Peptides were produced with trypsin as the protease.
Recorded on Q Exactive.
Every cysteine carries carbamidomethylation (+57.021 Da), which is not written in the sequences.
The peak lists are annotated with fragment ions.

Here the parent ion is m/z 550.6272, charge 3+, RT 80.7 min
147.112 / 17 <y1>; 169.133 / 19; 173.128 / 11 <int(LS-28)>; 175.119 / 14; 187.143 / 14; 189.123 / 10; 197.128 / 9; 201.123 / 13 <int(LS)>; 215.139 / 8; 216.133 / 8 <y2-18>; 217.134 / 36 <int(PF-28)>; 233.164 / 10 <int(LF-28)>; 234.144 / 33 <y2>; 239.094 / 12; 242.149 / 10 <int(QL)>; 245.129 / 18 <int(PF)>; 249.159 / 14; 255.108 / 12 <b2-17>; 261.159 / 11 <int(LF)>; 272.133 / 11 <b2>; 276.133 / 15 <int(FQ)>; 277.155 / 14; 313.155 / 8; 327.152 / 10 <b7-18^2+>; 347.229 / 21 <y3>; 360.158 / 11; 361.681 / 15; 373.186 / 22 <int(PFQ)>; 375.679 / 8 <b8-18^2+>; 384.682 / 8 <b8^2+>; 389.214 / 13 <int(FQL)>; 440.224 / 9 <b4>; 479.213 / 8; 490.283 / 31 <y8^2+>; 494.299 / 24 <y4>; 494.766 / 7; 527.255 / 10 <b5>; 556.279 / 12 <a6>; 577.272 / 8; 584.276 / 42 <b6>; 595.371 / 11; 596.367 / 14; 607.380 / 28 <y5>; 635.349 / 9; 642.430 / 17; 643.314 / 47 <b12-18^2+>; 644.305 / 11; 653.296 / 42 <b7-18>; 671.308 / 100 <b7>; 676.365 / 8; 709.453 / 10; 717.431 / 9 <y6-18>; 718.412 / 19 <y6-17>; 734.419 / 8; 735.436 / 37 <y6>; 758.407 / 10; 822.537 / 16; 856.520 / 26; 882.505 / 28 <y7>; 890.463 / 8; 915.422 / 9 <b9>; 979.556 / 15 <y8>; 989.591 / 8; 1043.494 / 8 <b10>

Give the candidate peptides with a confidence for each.
DRPASGSPFQLFLSK (near certain)

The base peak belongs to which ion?
The ion at m/z 671.308 is b7, corresponding to the first 7 residues (DRPASGS), charge 1+.

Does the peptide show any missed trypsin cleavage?
None.